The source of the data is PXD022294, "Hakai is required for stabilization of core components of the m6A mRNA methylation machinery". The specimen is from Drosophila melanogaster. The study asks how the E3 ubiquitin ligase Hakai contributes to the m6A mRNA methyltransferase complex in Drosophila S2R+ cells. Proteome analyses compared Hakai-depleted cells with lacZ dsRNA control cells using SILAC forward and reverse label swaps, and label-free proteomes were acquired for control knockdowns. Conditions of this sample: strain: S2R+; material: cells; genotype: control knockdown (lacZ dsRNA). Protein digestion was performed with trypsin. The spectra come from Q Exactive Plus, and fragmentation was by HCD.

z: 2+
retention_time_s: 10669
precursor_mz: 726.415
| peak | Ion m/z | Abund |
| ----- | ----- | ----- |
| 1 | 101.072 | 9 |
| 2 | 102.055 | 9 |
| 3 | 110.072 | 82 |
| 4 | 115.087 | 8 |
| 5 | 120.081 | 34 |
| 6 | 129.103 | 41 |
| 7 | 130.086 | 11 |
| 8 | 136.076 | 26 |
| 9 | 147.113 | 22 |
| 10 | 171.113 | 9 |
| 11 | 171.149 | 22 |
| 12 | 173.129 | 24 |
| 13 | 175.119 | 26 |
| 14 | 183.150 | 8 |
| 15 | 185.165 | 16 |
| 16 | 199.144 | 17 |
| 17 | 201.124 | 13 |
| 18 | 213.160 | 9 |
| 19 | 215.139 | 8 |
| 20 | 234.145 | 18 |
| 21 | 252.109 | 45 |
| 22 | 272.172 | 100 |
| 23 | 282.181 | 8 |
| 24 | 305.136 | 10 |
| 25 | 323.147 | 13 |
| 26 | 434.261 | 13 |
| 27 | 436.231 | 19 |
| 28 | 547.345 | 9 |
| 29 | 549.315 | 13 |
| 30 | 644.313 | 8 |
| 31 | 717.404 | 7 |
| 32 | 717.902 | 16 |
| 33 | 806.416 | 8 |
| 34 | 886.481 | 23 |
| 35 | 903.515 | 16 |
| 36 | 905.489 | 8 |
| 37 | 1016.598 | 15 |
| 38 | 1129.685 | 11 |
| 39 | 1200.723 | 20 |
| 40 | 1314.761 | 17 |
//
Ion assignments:
y1+ 147.11
y2+ 234.15
y4+ 434.26
y5+ 547.35
y8+ 903.52
y9+ 1016.60
y10+ 1129.69
y11+ 1200.72
y12+ 1314.76
b2+ 252.11
b3+ 323.15
b4+ 436.23
b5+ 549.32
b7+ 806.42
b8+ 905.49
y1-H2O+ 129.10
y1-NH3+ 130.09
y8-NH3+ 886.48
b3-H2O+ 305.14
p-H2O++ 717.40
p-NH3++ 717.90
internal-LS-CO 173.13
internal-VL-CO 185.17
internal-LS 201.12
internal-VL 213.16
imm(Q) 101.07
imm(E) 102.06
imm(H) 110.07
ID: HNALIQEVLSLSK
Assignment confidence: 99%
Modifications: none
Theoretical neutral mass: 1450.8144 Da
Explained intensity: 65%
Backbone bonds with an ion: 10 of 12
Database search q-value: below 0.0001
Measured neutral mass: 1450.815 Da
Order taken from the database: Q6-E7, S10-L11